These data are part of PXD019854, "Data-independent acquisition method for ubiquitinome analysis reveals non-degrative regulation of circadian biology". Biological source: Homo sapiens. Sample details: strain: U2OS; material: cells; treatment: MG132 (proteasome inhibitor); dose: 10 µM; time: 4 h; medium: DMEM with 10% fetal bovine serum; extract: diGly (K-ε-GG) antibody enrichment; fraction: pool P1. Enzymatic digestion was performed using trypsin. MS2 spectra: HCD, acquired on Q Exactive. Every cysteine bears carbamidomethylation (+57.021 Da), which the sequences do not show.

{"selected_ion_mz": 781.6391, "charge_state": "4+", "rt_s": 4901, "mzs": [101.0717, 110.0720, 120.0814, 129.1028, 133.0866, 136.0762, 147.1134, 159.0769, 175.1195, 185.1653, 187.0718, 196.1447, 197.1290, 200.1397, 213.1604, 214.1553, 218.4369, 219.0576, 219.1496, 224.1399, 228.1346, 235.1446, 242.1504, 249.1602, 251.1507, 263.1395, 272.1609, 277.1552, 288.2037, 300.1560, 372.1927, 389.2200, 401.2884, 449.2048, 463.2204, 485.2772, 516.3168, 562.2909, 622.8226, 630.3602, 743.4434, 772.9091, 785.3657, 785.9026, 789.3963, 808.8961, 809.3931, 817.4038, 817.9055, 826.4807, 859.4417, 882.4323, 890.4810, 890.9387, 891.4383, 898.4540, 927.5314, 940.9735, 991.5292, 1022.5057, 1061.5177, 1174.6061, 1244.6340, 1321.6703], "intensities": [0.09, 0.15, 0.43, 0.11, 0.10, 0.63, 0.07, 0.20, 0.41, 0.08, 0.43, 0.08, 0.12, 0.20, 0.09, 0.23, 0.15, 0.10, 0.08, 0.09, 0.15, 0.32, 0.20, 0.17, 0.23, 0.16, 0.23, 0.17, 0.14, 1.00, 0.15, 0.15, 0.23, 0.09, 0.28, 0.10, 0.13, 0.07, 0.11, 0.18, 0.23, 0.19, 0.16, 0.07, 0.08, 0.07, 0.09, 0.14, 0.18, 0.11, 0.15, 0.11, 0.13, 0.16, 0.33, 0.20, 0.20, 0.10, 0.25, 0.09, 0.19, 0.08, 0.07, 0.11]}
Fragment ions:
- y1 +R, 175.12
- y6, 743.44
- y11, 1244.63
- y11++, 622.82
- b2 +NI, 228.13
- a2, 200.14
- imm Q, 101.07
- imm Y, 136.08
Match: NIAQIAVVM(+15.99)GSCTAGGAYVPAM(+15.99)ADENIIVR, probability 60%
Further peaks fit a co-eluting peptide: QLFLYLSAEYSTK/2 at m/z 781.91, with y1 147.11, b2 242.15, b3 389.22, y7 785.37, y8 898.45, y9 1061.52, y10 1174.61, y11 1321.67